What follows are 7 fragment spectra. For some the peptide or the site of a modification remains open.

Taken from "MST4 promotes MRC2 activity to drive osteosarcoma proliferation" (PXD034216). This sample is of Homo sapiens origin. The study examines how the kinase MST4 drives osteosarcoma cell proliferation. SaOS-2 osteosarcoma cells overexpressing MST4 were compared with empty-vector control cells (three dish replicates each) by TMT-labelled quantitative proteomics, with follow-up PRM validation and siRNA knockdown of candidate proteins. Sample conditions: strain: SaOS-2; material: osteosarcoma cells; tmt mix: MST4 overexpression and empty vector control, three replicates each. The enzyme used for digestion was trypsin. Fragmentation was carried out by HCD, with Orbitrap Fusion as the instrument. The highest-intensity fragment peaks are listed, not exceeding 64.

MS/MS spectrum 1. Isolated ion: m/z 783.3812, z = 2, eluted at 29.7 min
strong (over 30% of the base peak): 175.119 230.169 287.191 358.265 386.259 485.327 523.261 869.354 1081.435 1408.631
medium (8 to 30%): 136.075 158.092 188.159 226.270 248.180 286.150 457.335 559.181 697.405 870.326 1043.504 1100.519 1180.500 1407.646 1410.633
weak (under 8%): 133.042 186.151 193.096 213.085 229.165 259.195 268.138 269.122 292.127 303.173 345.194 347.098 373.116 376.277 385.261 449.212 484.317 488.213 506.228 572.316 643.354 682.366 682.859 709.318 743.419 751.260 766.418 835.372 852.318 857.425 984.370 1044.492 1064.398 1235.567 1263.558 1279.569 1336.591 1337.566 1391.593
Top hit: [+229.1629]-GVVPDC[+57.0215]AN[+0.9840]GYQR 0.99
Matched intensity: 74% | From protein: Ras GTPase-activating-like protein IQGAP3 (IQGAP3, Q86VI3) | Observed mass: 1564.748 Da
Fragment annotation: 523.26 [y4]; 386.26 [b2]; 485.33 [b3]; 230.17 [intact tag]; 1081.44 [y9]; 869.35 [y7]; 358.27 [a2]; 175.12 [y1]; 287.19 [b1]; 136.08 [imm Y]; 697.41 [b5]; 457.34 [a3]; 1043.50 [b8]; 559.18 [internal PDC[+57.0215]AN[+0.9840]]; 286.15 [y2-NH3]; 1180.50 [y10]; 1100.52 [b9]; 158.09 [y1-NH3]; 373.12 [internal PDC[+57.0215]]; 1064.40 [y9-NH3]; 259.20 [a1]; 213.09 [internal PD]; 347.10 [internal DC[+57.0215]A]; 133.04 [imm C(cam)]; 1279.57 [y11]; 709.32 [y6]; 303.17 [y2]; 292.13 [internal YQ]; 449.21 [y3-NH3]

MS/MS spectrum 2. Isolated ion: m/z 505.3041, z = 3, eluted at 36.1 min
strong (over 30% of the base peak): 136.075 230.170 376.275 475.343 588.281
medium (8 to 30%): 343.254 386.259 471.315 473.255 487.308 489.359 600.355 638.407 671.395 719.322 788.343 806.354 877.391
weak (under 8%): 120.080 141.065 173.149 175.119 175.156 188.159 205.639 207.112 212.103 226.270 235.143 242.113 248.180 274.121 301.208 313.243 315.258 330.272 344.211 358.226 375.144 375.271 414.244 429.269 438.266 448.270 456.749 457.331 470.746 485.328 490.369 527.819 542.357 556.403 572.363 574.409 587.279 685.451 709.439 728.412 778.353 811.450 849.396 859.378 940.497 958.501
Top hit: [+229.1629]-IQEAGT[-18.0106]EVVK[+229.1629] 0.70 / [+229.1629]-IQEAGTE[-18.0106]VVK[+229.1629] 0.20
From protein: Malate dehydrogenase, mitochondrial (MDH2, P40926) | Observed mass: 1512.890 Da
Fragment annotation, assuming the first: 376.28 [y1]; 230.17 [intact tag]; 475.34 [y2]; 600.36 [b3]; 471.32 [b2]; 671.40 [b4]; 343.25 [b1]; 728.41 [b5]; 572.36 [a3]; 212.10 [internal AGT[-18.0106]]; 315.26 [a1]; 811.45 [b6]; 574.41 [y3]; 556.40 [y3-H2O]; 940.50 [b7]; 685.45 [y4-H2O]; 457.33 [y2-H2O]

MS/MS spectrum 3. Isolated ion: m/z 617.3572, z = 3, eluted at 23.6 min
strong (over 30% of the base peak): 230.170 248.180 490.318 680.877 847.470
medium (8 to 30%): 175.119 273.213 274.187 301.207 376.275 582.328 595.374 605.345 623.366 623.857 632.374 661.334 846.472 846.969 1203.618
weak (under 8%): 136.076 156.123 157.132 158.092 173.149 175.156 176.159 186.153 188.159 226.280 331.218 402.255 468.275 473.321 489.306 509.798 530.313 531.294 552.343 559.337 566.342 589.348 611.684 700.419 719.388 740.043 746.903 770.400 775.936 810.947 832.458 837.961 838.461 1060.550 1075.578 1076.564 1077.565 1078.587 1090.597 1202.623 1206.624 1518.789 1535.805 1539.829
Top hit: [+229.1629]-ATSGDK[+229.1629]LNN[+0.9840]NK[+229.1629] 0.99
Matched intensity: 41% | From protein: Disintegrin and metalloproteinase domain-containing protein 10 (ADAM10, O14672) | Observed mass: 1849.050 Da
Fragment annotation: 230.17 [intact tag]; 490.32 [y2]; 680.88 [b9++]; 661.33 [b5]; 376.28 [y1]; 595.37 [y6++]; 301.21 [b1]; 605.35 [y3]; 273.21 [a1]; 623.37 [b8++]; 719.39 [y4]; 509.80 [b6++]; 402.26 [b2]; 611.68 [parent-NH3+++]; 566.34 [b7++]; 700.42 [internal DK[+229.1629]LN]; 530.31 [internal GDK[+229.1629]]

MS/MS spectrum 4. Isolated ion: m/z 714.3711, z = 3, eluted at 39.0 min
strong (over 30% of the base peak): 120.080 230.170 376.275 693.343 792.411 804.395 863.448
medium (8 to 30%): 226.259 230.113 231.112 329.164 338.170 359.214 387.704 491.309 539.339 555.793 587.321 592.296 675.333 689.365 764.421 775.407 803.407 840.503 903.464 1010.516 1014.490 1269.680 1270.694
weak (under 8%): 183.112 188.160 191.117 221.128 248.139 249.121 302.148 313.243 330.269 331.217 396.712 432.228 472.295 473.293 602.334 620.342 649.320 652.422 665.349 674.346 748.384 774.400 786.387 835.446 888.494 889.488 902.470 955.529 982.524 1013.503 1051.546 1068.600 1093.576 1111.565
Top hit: [+229.1629]-TC[+57.0215]TTVAFTQVNS[-18.0106]EDK[+229.1629] 0.85
Matched intensity: 63% | From protein: Large ribosomal subunit protein eL8 (RPL7A, P62424) | Observed mass: 2140.091 Da
Fragment annotation: 230.17 [intact tag]; 863.45 [b6]; 120.08 [imm F]; 792.41 [b5]; 693.34 [b4]; 376.28 [y1]; 675.33 [b4-H2O]; 803.41 [y5]; 1010.52 [b7]; 764.42 [a5]; 230.11 [internal TQ]; 592.30 [b3]; 231.11 [internal FT-H2O]; 689.37 [y4]; 775.41 [y12++]; 331.22 [b1]; 249.12 [internal FT]; 1111.57 [b8]; 602.33 [y3-H2O]; 620.34 [y3]; 982.52 [a7]; 473.29 [y2-H2O]; 902.47 [y6]; 774.40 [b5-H2O]; 1013.50 [y7-NH3]; 665.35 [a4]; 786.39 [y5-NH3]; 221.13 [internal FT-CO]

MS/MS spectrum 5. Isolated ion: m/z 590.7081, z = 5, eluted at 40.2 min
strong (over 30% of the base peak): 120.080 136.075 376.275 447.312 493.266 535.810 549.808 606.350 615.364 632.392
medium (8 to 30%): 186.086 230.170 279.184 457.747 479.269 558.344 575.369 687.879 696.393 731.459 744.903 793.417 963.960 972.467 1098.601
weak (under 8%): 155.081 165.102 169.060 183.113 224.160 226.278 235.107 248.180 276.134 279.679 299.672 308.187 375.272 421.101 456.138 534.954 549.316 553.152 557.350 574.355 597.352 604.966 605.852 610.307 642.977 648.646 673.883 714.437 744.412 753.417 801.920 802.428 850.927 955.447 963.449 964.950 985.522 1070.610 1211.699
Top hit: [+229.1629]-TSRPENAIIYNNN[-17.0265]EDFQVGQAK[+229.1629] 0.40 / [+229.1629]-TSRPENAIIYNN[-17.0265]NEDFQVGQAK[+229.1629] 0.30
Observed mass: 2948.504 Da
Fragment annotation, assuming the first: 549.81 [b8++]; 606.35 [b9++]; 120.08 [imm F]; 447.31 [y2]; 136.08 [imm Y]; 376.28 [y1]; 493.27 [b7++]; 632.39 [y4]; 615.36 [y4-NH3]; 687.88 [b10++]; 230.17 [intact tag]; 575.37 [y3]; 972.47 [b15++]; 744.90 [b11++]; 558.34 [y3-NH3]; 1098.60 [b8]; 963.96 [b15-NH3++]; 457.75 [b6++]; 186.09 [internal NA]; 793.42 [b12-NH3++]; 731.46 [y5]; 802.43 [b12++ iso1]; 276.13 [internal FQ]; 279.68 [y3-NH3++]; 1211.70 [b9]; 985.52 [b7]; 801.92 [b12++]; 1070.61 [a8]; 224.16 [y2++]; 308.19 [y4-NH3++]; 714.44 [y5-NH3]; 574.36 [b3]; 456.14 [internal NN[-17.0265]ED]

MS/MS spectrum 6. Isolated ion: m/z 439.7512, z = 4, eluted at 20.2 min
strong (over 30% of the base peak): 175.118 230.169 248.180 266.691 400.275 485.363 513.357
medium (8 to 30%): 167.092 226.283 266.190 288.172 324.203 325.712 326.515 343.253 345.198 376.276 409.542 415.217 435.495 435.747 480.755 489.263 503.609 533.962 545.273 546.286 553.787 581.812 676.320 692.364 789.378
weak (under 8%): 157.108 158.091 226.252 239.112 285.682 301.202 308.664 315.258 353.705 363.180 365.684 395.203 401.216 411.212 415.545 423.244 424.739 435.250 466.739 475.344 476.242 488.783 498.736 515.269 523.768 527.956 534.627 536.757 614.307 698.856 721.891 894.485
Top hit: [+229.1629]-LGIHEDSQN[+0.9840]RK[+229.1629] 0.90
Matched intensity: 53% | From protein: Heat shock protein HSP 90-alpha (HSP90AA1, P07900) | Observed mass: 1754.976 Da
Fragment annotation: 400.28 [b2]; 513.36 [b3]; 266.69 [y2++]; 485.36 [a3]; 230.17 [intact tag]; 435.50 [parent-NH3++++]; 288.17 [y5+++]; 545.27 [y7-NH3++]; 415.22 [y8+++]; 343.25 [b1]; 324.20 [y3++]; 553.79 [y7++]; 376.28 [y1]; 435.75 [parent-NH3++++ iso1]; 546.29 [b8-H2O++]; 326.52 [y6+++]; 325.71 [b4++]; 489.26 [y6++]; 480.76 [y6-NH3++]; 698.86 [y10-NH3++]; 435.25 [parent-H2O++++]; 315.26 [a1]; 423.24 [y5-NH3++]; 894.49 [b6]

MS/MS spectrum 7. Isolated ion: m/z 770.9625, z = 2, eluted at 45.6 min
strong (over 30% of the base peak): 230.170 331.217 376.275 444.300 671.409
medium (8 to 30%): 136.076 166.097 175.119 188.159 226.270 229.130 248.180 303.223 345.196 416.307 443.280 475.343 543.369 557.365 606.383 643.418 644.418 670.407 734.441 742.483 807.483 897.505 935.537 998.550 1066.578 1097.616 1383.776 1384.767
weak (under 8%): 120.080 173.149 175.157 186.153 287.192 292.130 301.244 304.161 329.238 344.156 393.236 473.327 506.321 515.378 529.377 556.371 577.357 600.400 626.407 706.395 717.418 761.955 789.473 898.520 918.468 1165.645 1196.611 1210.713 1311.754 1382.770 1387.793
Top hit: [+229.1629]-TIVTYQMVK[+229.1629] 0.99
Matched intensity: 55% | From protein: Hypoxia up-regulated protein 1 (HYOU1, Q9Y4L1) | Observed mass: 1539.910 Da
Fragment annotation: 230.17 [intact tag]; 376.28 [y1]; 331.22 [b1]; 444.30 [b2]; 543.37 [b3]; 644.42 [b4]; 935.54 [b6]; 998.55 [y6]; 606.38 [y3]; 475.34 [y2]; 1066.58 [b7]; 303.22 [a1]; 734.44 [y4]; 897.51 [y5]; 1097.62 [y7]; 416.31 [a2]; 807.48 [b5]; 136.08 [imm Y]; 626.41 [b4-H2O]; 1165.65 [b8]; 1210.71 [y8]; 717.42 [y4-NH3]; 789.47 [b5-H2O]; 292.13 [internal YQ]; 515.38 [a3]; 761.96 [parent-H2O++]